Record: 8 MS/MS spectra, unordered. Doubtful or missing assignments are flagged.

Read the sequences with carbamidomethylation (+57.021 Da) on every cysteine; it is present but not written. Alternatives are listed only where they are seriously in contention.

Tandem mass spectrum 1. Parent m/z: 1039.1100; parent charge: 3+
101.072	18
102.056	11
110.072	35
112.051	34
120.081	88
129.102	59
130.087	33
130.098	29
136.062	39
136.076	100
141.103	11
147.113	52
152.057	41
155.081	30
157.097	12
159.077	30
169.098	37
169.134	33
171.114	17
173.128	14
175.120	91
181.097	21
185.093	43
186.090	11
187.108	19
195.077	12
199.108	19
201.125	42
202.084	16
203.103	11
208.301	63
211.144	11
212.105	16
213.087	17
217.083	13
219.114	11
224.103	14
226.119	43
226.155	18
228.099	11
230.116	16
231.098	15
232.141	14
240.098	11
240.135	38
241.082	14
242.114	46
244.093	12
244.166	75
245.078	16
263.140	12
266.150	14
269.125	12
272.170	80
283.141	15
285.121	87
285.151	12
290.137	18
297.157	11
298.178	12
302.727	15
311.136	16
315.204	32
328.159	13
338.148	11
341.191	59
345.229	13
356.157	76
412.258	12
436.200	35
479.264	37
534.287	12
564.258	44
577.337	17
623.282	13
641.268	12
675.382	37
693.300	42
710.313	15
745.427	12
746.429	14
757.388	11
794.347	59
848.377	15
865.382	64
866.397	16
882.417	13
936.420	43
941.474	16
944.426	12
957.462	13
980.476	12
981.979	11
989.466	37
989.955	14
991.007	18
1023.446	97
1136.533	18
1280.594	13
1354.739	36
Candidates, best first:
  SNT[Phospho]APSTSAGPSSANGYGFGSLSAATEQTCR picked at isotope +1 (long shot, 30%)
  SNTAPSTS[Phospho]AGPSSANGYGFGSLSAATEQTCR picked at isotope +1 (long shot, 15%)
  SNTAPS[Phospho]TSAGPSSANGYGFGSLSAATEQTCR picked at isotope +1 (long shot, 10%)
  S[Phospho]NTAPSTSAGPSSANGYGFGSLSAATEQTCR picked at isotope +1 (long shot, 10%)
  something unlisted (long shot, 35%)
Same sequence; the site is what is uncertain.
Assigned peaks for the leading candidate: y1 175.120; y3 436.200; y4 564.258; y5 693.300; y6 794.347; y7 865.382; y8 936.420; y9 1023.446; y10 1136.533; y12 1280.594; b2 202.084; y5-18^2+ 338.148; b3-98 285.121; b4-98 356.157; internal SAA-18 212.105; internal GPS-18 224.103; internal AGP 226.119; internal SAA 230.116; internal GPS 242.114; imm Q 101.072; imm E 102.056; imm F 120.081; imm Y 136.076

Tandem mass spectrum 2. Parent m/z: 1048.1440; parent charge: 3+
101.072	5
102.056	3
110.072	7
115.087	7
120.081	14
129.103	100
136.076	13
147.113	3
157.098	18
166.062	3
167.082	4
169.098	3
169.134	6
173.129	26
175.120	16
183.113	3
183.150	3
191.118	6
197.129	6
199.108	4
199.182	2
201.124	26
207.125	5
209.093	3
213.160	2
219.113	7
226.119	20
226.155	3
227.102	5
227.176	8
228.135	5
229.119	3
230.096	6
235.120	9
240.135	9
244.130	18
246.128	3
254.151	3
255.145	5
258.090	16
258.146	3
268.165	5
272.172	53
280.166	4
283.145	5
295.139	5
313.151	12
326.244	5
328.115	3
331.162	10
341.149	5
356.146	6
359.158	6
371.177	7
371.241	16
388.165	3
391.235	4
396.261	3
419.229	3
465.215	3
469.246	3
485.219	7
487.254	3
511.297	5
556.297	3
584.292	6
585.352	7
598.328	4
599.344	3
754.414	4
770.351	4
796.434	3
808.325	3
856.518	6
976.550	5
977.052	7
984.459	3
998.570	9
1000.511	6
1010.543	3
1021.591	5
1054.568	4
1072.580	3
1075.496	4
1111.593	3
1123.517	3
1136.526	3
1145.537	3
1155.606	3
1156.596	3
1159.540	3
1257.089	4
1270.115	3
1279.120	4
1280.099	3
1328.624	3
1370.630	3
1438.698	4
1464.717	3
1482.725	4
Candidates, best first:
  GVSDKPVAPEEMSPHPDDTPAPLFSTS[Phospho]PR picked at isotope +1 (likely, 70%)
  GVSDKPVAPEEMSPHPDDTPAPLFS[Phospho]TSPR picked at isotope +1 (long shot, 10%)
  GVSDKPVAPEEMSPHPDDT[Phospho]PAPLFSTSPR picked at isotope +1 (long shot, 5%)
  something unlisted (long shot, 15%)
Same sequence; the site is what is uncertain.
Protein: Extragenic suppressor of kinetochore protein 1 (NCU15835, V5IMC7); Protein's organism: Neurospora crassa
Assigned peaks for the leading candidate: y1 175.120; y2 272.172; y8 984.459; b2 157.098; b3 244.130; b4 359.158; b5 487.254; b8 754.414; y2-17 255.145; y10-98 1054.568; y14-98 1482.725; y21-98^2+ 1145.537; y24-98^2+ 1279.120; b3-18 226.119; b4-18 341.149; b5-18 469.246; a2 129.103; a4 331.162; internal AP 169.098; internal PV-28 169.134; internal PV 197.129; internal TP 199.108; internal PH-28 207.125; internal PE-18 209.093; internal KP 226.155; internal PE 227.102; internal PH 235.120; internal PVA 268.165; internal PDD 328.115; internal PEE 356.146; internal KPVA 396.261; imm E 102.056; imm H 110.072; imm F 120.081

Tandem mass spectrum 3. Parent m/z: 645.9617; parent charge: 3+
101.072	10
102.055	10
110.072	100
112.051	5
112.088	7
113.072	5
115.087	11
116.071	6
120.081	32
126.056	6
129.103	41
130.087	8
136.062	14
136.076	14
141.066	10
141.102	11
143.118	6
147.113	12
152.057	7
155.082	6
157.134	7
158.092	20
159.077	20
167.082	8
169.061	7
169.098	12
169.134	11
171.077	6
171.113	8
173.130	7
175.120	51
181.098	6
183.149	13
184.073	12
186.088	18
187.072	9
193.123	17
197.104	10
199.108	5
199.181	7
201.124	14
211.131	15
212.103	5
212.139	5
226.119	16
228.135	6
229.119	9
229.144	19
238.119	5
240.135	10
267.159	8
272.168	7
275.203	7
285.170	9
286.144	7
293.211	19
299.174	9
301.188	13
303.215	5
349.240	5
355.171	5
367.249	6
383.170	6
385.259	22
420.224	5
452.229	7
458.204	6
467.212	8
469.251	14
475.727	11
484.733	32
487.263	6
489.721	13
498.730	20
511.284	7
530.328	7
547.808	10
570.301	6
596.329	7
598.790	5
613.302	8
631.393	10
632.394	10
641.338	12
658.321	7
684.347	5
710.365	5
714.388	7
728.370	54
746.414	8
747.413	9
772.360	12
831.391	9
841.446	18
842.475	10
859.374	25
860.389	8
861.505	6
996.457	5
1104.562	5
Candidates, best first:
  ERGDSINSHISAT[Phospho]PSQR picked at isotope +1 (likely, 80%)
  ERGDSINSHISATPS[Phospho]QR picked at isotope +1 (long shot, 15%)
Same sequence; the site is what is uncertain.
Protein: Carnitine acetyl transferase (NCU01611, Q1K558); Protein's organism: Neurospora crassa
Assigned peaks for the leading candidate: y1 175.120; y4 487.263; b4 458.204; b6 658.321; b7 772.360; b9 996.457; b9^2+ 498.730; b11^2+ 598.790; y1-17 158.092; y2-18 285.170; y4-18 469.251; y5-98 570.301; y6-98 641.338; y7-98 728.370; y8-98 841.446; b9-18^2+ 489.721; a1 102.055; internal INSH 452.229; imm Q 101.072; imm H 110.072; imm R-17 112.088

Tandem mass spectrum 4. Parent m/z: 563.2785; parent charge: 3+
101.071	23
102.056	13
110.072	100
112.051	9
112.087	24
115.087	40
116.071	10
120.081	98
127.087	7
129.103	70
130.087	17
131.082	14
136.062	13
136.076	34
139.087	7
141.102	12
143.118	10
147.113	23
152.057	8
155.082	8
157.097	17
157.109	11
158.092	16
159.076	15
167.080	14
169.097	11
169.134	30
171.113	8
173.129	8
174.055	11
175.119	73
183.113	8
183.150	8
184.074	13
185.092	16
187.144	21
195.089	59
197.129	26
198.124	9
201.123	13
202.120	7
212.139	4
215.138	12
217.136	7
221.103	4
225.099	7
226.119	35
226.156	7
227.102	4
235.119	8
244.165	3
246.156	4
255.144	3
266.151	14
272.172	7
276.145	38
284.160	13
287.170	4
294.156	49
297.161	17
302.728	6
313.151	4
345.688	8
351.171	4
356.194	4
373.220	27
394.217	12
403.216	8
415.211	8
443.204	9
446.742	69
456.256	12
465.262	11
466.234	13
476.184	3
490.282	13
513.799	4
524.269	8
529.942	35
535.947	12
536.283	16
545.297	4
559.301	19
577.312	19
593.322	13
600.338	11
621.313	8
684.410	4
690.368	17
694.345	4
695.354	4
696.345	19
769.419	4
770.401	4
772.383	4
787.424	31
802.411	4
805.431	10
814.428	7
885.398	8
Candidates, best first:
  HGVPVSPQPPHT[Phospho]PTR picked at isotope +1 (near certain, 98%)
Calculated mass: 1685.8039 Da; Share of listed intensity explained: 38%; Bond coverage: 7 of 14; Protein: SPIN90/Ldb17 leucine-rich domain-containing protein (NCU02418, Q7S4E1); Protein's organism: Neurospora crassa; Stretches of unproven order: H1-G2, P4-V5, P7-Q8, P9-T12, P13-T14
Assigned peaks: y1 175.119; y3 373.220; y7 885.398; y7^2+ 443.204; b2 195.089; b3 294.156; b5 490.282; b6 577.312; y1-18 157.109; y1-17 158.092; y3-17 356.194; y4-98 456.256; y5-98 593.322; y5-98^2+ 297.161; y6-98 690.368; y6-98^2+ 345.688; y7-98 787.424; y7-98^2+ 394.217; b3-18 276.145; b6-18 559.301; internal PVS-18 266.151; internal PVS 284.160; internal SPQ 313.151; imm Q 101.071; imm H 110.072; imm R-17 112.087

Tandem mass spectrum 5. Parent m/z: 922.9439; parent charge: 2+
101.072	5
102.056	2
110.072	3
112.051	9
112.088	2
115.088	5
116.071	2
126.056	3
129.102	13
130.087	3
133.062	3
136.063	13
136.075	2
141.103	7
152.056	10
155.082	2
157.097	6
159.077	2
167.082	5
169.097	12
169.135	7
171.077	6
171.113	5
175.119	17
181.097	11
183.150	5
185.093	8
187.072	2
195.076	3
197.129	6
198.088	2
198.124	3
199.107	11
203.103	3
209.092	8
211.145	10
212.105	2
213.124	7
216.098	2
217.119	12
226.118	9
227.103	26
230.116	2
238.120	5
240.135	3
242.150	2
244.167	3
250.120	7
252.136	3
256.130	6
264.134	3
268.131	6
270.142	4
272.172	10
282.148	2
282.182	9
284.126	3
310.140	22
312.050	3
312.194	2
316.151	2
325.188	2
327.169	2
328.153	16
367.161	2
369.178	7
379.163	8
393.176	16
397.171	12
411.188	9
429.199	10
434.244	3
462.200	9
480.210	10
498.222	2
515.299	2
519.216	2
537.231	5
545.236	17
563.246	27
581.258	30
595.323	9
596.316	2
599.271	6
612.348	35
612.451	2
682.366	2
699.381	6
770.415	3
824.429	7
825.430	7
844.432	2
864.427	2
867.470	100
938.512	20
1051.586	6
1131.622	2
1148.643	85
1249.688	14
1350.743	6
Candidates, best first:
  ST[Phospho]PETTPLAPASPPATAR (toss-up, 60%)
  S[Phospho]TPETTPLAPASPPATAR (long shot, 35%)
Same sequence; the site is what is uncertain.
Protein: Uncharacterized protein (NCU04742, Q7S6G4); Protein's organism: Neurospora crassa
Assigned peaks for the leading candidate: y1 175.119; y5 515.299; y6 612.348; y7 699.381; y8 770.415; y9 867.470; y9^2+ 434.244; y10 938.512; y11 1051.586; y12 1148.643; y13 1249.688; y14 1350.743; y6-17 595.323; y12-17 1131.622; b2-98 171.077; b3-98 268.131; b4-98 397.171; b5-98 498.222; b6-98 599.271; internal PAS-18 238.120; internal APA 240.135; internal PAS 256.130; internal SPP-18 264.134; internal SPP 282.148; internal PLA 282.182; internal PET-18 310.140; internal TPL 312.194; internal APAS 327.169; internal PET 328.153; internal PETT 429.199; imm E 102.056; imm R-17 112.088

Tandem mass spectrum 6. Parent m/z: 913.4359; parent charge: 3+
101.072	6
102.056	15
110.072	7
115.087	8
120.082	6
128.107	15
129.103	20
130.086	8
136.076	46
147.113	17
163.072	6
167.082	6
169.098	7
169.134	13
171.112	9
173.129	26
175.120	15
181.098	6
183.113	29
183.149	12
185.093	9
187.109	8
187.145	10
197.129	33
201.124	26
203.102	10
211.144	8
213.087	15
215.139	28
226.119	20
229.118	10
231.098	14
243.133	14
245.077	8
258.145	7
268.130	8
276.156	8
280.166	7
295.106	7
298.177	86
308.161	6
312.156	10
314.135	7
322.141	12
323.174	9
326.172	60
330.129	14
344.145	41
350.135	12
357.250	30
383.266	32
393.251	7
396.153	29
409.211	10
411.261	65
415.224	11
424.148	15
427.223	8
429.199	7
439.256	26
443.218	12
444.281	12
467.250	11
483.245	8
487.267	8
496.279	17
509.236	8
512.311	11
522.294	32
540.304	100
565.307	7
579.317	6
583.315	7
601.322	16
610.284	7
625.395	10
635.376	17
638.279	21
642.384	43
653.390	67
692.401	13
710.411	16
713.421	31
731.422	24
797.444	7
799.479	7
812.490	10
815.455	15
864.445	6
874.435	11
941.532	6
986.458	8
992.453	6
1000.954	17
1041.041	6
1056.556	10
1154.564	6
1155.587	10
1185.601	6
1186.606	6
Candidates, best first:
  VTETESARPIS[Phospho]SGGVEDEVAPTSPIK picked at isotope +2 (toss-up, 40%)
  VTETESARPISS[Phospho]GGVEDEVAPTSPIK picked at isotope +2 (long shot, 30%)
  VTET[Phospho]ESARPISSGGVEDEVAPTSPIK picked at isotope +2 (long shot, 10%)
  VTETES[Phospho]ARPISSGGVEDEVAPTSPIK picked at isotope +2 (long shot, 5%)
Same sequence; the site is what is uncertain.
Protein: ADF-H domain-containing protein (NCU00432, U9W3H7); Protein's organism: Neurospora crassa
Assigned peaks for the leading candidate: y1 147.113; y3 357.250; y4 444.281; y6 642.384; y7 713.421; y8 812.490; y9 941.532; y10 1056.556; y11 1185.601; b2 201.124; b8 874.435; y1-18 129.103; y1-17 130.086; b2-18 183.113; b3-18 312.156; a2 173.129; imm E 102.056; y11 iso1 1186.606

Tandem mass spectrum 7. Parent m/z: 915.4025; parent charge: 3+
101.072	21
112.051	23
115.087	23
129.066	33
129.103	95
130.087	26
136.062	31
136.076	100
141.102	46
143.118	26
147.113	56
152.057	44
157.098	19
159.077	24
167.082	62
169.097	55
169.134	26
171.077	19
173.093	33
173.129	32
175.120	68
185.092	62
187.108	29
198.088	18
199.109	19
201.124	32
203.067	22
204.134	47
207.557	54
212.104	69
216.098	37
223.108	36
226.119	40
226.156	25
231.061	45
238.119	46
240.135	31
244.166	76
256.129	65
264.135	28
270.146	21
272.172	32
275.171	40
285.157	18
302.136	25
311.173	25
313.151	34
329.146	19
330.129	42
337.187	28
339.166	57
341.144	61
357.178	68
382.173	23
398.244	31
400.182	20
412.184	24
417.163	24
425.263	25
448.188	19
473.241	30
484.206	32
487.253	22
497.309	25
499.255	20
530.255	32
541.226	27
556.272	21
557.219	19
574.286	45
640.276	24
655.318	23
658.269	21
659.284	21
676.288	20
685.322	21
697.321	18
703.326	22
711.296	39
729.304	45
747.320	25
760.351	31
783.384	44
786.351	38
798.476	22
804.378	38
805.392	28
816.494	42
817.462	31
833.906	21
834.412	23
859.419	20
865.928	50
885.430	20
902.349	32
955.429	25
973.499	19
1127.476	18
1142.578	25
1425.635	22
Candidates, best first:
  DDVSSATAVPSATPNEAEVTETS[Phospho]EAGK picked at isotope +1 (likely, 80%)
  DDVSSATAVPSATPNEAEVTET[Phospho]SEAGK picked at isotope +1 (long shot, 10%)
Same sequence; the site is what is uncertain.
Protein: HTH La-type RNA-binding domain-containing protein (NCU02720, Q7SGC9); Protein's organism: Neurospora crassa
Assigned peaks for the leading candidate: y1 147.113; y2 204.134; y3 275.171; y8 902.349; b2 231.061; b3 330.129; b4 417.163; b8 747.320; y1-18 129.103; y1-17 130.087; y2-17 187.108; y6-98 574.286; y7-98 703.326; y8-98 804.378; b6-18 557.219; b7-18 658.269; b8-18 729.304; a2 203.067; a3 302.136

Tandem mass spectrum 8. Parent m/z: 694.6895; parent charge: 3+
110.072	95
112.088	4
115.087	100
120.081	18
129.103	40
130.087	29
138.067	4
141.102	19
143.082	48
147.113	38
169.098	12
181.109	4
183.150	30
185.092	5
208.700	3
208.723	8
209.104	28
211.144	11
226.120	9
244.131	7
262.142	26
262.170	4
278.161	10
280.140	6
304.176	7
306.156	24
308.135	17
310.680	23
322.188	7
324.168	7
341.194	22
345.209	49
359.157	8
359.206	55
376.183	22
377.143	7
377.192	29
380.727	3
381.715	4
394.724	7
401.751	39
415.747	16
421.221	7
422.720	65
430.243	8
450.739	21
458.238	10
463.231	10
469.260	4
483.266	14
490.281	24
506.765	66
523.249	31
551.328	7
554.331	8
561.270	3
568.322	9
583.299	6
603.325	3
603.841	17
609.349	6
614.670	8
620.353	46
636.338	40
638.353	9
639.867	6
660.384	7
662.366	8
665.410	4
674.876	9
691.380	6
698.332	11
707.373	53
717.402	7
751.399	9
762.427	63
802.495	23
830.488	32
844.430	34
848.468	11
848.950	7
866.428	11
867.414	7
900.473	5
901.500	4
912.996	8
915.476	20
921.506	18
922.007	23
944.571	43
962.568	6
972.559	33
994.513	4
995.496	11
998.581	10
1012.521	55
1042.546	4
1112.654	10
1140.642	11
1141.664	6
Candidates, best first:
  AAPSRPLS[Phospho]PLPAHALFNDK (near certain, 99%)
Calculated mass: 2081.0459 Da; Precursor mass error: +0.4 ppm; Share of listed intensity explained: 66%; Bond coverage: 11 of 18; Protein: Probable ATP-citrate synthase subunit 1 (B14D6.310, Q8X097); Protein's organism: Neurospora crassa; Stretches of unproven order: P3-R5, P6-L10
Assigned peaks: y1 147.113; y2 262.142; y3 376.183; y4 523.249; y5 636.338; y6 707.373; y7 844.430; y7^2+ 422.720; y8 915.476; y8^2+ 458.238; y9 1012.521; y9^2+ 506.765; b2 143.082; b5 483.266; y1-18 129.103; y1-17 130.087; y2-18 244.131; y3-17 359.157; y9-18 994.513; y9-17 995.496; y11-17^2+ 603.325; y17-98^2+ 921.506; b8-98 762.427; b8-98^2+ 381.715; b9-98^2+ 430.243; b10-98 972.559; b12-98 1140.642; b14-98^2+ 674.876; a2 115.087; internal AP-28 141.102; internal AP 169.098; internal AH-28 181.109; internal PL-28 183.150; internal PS 185.092; internal AH 209.104; internal PL 211.144; internal AHA 280.140; internal PAH 306.156; internal HAL 322.188; internal PSR 341.194; internal FND 377.143; internal PAHA 377.192; internal HALF 469.260; internal PAHAL 490.281; internal PSRPL 551.328; imm H 110.072; imm R-17 112.088; imm F 120.081; y17-98^2+ iso1 922.007

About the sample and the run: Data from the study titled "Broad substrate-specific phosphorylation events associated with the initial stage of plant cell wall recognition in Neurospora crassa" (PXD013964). The sample material stems from Neurospora crassa. Mycelia lysed, reduced, alkylated, trypsin digested, C18 desalted; 200 µg peptides enriched for phosphopeptides by Fe3+-NTA IMAC; label-free LC-MS/MS on Q Exactive (HF) for global and phospho-proteome. Digestion of the proteins employed trypsin.